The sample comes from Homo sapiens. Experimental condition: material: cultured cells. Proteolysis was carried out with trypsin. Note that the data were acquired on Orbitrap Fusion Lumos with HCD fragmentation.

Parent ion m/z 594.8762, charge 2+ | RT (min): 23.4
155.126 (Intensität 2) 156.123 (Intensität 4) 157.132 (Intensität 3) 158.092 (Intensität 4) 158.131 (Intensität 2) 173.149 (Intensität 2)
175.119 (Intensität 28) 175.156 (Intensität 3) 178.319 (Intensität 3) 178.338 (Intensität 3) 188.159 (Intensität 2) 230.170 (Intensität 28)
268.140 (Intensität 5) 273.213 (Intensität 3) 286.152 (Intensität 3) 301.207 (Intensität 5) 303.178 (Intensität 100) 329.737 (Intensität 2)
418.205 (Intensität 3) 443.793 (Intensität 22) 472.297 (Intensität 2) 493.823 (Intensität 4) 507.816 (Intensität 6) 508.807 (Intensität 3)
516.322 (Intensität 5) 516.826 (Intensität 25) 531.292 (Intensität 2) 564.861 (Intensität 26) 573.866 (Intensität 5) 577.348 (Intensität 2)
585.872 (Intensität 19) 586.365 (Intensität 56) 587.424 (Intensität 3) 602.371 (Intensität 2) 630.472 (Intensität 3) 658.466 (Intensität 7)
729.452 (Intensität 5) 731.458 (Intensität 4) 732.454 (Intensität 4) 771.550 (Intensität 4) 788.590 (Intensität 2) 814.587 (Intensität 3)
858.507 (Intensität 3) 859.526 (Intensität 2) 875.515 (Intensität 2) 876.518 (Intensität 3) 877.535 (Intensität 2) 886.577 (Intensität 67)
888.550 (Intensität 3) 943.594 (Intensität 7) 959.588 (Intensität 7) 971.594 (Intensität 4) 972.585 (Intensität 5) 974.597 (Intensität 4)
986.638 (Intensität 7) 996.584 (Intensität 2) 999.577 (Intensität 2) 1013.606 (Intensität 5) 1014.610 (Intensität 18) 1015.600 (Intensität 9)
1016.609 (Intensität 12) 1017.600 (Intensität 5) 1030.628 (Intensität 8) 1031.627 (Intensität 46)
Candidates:
- [+229.1629]-AK[+229.1629]LDGAR: probable, 90%
- [+229.1629]-AK[+229.1629]LDAGR: unlikely, 10%
More than one peptide fits the precursor and some of the fragments.
Theoretical neutral mass: 1187.7392 Da
Intensity explained: 58%
Measured neutral mass: 1187.738 Da
Stretches of unproven order: none
Ions assigned for the leading candidate:
ion	m/z
y_1-NH3	158.092
y_1	175.119
whole tag	230.170
a_1	273.213
y_3-NH3	286.152
b_1	301.207
y_3	303.178
y_4	418.205
b_4 2+	443.793
b_5 2+	472.297
b_6 2+	507.816
y_5	531.292
p-H2O 2+	585.872
p-NH3 2+	586.365
a_2	630.472
b_2	658.466
b_3	771.550
b_4	886.577
y_6	888.550
b_5	943.594